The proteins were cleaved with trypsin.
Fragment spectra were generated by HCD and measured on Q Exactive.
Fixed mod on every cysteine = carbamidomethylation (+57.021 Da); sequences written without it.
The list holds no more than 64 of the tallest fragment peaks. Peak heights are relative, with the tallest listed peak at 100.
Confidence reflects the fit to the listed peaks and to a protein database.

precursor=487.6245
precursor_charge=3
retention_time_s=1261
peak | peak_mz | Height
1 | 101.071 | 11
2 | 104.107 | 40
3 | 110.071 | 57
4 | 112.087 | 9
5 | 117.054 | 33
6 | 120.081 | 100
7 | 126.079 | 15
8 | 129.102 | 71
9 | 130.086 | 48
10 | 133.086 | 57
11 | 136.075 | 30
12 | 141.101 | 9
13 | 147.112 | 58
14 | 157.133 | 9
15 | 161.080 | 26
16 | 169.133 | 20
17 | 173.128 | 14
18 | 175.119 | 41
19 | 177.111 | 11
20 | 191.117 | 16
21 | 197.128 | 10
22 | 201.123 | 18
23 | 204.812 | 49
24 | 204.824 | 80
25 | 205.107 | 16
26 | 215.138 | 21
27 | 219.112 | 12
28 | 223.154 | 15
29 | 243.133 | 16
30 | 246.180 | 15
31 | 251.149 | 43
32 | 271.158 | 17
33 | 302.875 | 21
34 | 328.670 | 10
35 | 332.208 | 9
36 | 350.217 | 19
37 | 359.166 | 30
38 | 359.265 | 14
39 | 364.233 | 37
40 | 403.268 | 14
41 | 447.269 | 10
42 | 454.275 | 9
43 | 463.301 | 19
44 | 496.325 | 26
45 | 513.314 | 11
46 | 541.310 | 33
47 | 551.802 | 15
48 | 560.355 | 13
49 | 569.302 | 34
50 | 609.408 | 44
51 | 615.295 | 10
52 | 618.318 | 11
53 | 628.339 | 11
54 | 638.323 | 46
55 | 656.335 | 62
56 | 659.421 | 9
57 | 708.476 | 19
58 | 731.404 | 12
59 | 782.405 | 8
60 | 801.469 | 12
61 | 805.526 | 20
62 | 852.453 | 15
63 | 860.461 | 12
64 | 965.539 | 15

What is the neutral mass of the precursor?
A neutral mass of 1459.852 Da follows from (m/z − 1.00728) × 3.

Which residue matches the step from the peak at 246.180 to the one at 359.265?
For a gap of 113.085, the match is leucine or isoleucine (L/I), with residue mass 113.084.

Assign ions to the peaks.
129.102	y1-H2O
656.335	b6
147.112	y1
110.071	imm(H)
130.086	y1-NH3
638.323	b6-H2O
609.408	y5
364.233	internal LHL
569.302	b5
541.310	a5
359.166	b3
496.325	y4
805.526	y7
708.476	y6
350.217	internal VLH
463.301	internal VLHL
852.453	b8
965.539	b9
551.802	b10++
246.180	y2
403.268	y7++
359.265	y3
560.355	internal PVLHL
628.339	a6
447.269	internal PVLH
328.670	b6++
659.421	internal PVLHLV
112.087	imm(R-NH3)
454.275	internal SRPL

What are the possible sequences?
DSRPLSPVLHLVK, probability 99%

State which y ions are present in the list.
y1, y2, y3, y4, y5, y6 and y7.